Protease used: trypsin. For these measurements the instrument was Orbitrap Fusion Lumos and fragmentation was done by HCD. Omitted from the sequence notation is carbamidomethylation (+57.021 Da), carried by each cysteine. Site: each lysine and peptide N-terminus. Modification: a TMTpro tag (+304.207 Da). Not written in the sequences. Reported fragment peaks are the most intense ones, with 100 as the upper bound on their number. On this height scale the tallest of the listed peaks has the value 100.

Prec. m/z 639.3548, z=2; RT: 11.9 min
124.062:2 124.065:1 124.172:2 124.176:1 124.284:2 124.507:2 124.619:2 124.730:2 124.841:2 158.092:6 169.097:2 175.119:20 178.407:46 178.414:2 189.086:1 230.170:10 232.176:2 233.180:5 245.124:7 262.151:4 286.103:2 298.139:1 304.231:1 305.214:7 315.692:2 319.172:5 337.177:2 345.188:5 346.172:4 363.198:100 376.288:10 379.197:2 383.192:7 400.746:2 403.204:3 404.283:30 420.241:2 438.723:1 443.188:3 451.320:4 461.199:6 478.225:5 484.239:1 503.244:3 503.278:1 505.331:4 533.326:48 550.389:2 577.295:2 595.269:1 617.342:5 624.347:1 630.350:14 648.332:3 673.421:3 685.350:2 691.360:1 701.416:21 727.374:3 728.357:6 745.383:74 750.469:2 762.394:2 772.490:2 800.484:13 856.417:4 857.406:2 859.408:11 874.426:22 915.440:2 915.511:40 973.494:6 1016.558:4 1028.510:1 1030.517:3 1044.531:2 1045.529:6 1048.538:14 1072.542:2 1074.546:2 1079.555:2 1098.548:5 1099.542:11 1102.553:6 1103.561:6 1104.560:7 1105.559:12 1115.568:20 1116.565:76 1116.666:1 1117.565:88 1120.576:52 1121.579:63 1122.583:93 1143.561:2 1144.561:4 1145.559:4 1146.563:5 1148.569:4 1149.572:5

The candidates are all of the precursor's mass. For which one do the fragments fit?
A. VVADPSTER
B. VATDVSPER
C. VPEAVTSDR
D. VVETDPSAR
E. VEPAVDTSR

VEPAVDTSR, labeled E.

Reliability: very high
Matched peaks: 363.198 -> y3 | 745.383 -> y7 | 533.326 -> b2 | 915.511 -> b6 | 404.283 -> b1 | 874.426 -> y8 | 701.416 -> b4 | 175.119 -> y1 | 630.350 -> p-H2O(2+) | 800.484 -> b5 | 376.288 -> a1 | 305.214 -> tag ion | 383.192 -> int. PAVD | 245.124 -> y2-NH3 | 728.357 -> y7-NH3 | 158.092 -> y1-NH3 | 461.199 -> y4-NH3 | 478.225 -> y4 | 345.188 -> y3-H2O | 262.151 -> y2 | 346.172 -> y3-NH3 | 1016.558 -> b7 | 856.417 -> y8-H2O | 505.331 -> a2 | 727.374 -> y7-H2O | 648.332 -> y6 | 673.421 -> a4 | 857.406 -> y8-NH3 | 577.295 -> y5 | 772.490 -> a5 | 169.097 -> int. PA | 484.239 -> int. PAVDT | 298.139 -> int. EPA | 189.086 -> int. TS